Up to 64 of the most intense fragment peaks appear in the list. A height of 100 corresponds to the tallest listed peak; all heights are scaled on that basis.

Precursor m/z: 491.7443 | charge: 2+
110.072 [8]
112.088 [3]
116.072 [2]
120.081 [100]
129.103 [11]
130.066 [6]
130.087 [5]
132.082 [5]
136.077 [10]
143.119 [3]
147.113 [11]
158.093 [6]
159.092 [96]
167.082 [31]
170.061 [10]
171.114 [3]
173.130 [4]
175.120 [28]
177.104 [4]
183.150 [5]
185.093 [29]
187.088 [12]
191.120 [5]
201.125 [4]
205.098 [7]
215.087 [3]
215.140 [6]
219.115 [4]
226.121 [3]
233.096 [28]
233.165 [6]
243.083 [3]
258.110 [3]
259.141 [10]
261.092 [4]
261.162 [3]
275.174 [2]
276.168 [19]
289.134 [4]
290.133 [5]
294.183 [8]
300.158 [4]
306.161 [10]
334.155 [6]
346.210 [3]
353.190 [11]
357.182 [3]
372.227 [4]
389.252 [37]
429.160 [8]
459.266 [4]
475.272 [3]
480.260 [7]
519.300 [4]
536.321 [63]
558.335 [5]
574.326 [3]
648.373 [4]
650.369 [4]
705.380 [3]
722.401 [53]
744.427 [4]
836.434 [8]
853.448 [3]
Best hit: EMWFLTR
Reliability: 99%
Mods: none
Molecular formula: C46H67N11O11S
Calculated mass: 981.4742 Da
Error: -0.2 ppm
Cleavages seen: 6 of 6
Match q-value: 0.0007
Neutral mass: 981.474 Da
Fragment matches:
110.072 [8] ?
112.088 [3] immonium R-17
116.072 [2] ?
120.081 [100] immonium F
129.103 [11] ?
130.066 [6] ?
130.087 [5] ?
132.082 [5] ?
136.077 [10] ?
143.119 [3] ?
147.113 [11] ?
158.093 [6] y1-17
159.092 [96] immonium W
167.082 [31] ?
170.061 [10] ?
171.114 [3] ?
173.130 [4] ?
175.120 [28] y1
177.104 [4] ?
183.150 [5] ?
185.093 [29] ?
187.088 [12] ?
191.120 [5] ?
201.125 [4] ?
205.098 [7] ?
215.087 [3] ?
215.140 [6] internal-LT
219.115 [4] ?
226.121 [3] ?
233.096 [28] a2
233.165 [6] internal-FL-28
243.083 [3] b2-18
258.110 [3] ?
259.141 [10] y2-17
261.092 [4] b2
261.162 [3] internal-FL
275.174 [2] ?
276.168 [19] y2
289.134 [4] ?
290.133 [5] ?
294.183 [8] ?
300.158 [4] ?
306.161 [10] internal-WF-28
334.155 [6] internal-WF
346.210 [3] ?
353.190 [11] y5-17(2+)
357.182 [3] ?
372.227 [4] y3-17
389.252 [37] y3
429.160 [8] b3-18
459.266 [4] ?
475.272 [3] ?
480.260 [7] ?
519.300 [4] y4-17
536.321 [63] y4
558.335 [5] ?
574.326 [3] ?
648.373 [4] ?
650.369 [4] ?
705.380 [3] y5-17
722.401 [53] y5
744.427 [4] ?
836.434 [8] ?
853.448 [3] y6

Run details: The peptides result from digestion with trypsin. Fragmentation was carried out by HCD.